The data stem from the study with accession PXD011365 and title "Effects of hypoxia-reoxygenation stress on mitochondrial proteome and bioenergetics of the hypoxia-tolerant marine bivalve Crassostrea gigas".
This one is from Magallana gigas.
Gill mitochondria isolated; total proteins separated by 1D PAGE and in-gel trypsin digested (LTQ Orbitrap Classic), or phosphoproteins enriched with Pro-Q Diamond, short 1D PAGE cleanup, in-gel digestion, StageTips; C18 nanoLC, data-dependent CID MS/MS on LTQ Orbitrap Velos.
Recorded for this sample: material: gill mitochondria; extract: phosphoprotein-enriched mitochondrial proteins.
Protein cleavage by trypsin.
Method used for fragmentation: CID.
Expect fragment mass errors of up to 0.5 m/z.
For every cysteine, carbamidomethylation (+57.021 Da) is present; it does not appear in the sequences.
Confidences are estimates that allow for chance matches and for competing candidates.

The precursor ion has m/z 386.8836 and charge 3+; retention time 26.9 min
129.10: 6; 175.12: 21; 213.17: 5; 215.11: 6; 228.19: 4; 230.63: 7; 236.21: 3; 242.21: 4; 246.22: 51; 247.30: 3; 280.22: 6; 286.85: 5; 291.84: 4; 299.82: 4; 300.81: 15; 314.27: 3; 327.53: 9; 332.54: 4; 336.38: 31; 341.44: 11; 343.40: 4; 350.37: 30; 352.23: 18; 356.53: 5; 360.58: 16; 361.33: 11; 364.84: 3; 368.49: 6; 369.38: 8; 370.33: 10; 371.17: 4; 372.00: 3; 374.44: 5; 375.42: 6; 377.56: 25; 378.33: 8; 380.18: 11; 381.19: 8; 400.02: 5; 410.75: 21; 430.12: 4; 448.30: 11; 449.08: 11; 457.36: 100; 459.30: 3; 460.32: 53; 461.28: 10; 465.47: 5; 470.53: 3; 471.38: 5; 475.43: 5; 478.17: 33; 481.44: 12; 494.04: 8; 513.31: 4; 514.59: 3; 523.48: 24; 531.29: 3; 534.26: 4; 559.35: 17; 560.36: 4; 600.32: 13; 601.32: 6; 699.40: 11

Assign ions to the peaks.
y1-18 at 129.10, y2-18 at 228.19, b2 at 242.21, y2 at 246.22, y5^2 at 280.22, b5^2 at 300.81, b6-18^2 at 341.44, b6^2 at 350.37, y3 at 361.33, b8-18^2 at 448.30, b8^2 at 457.36, y8^2 at 459.30, y4 at 460.32, y4+i at 461.28, b4 at 471.38, y9^2 at 523.48, y5 at 559.35, y5+i at 560.36, b5 at 600.32, b5+i at 601.32, b6 at 699.40

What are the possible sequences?
IKNDEVVDVK (firm, 99%)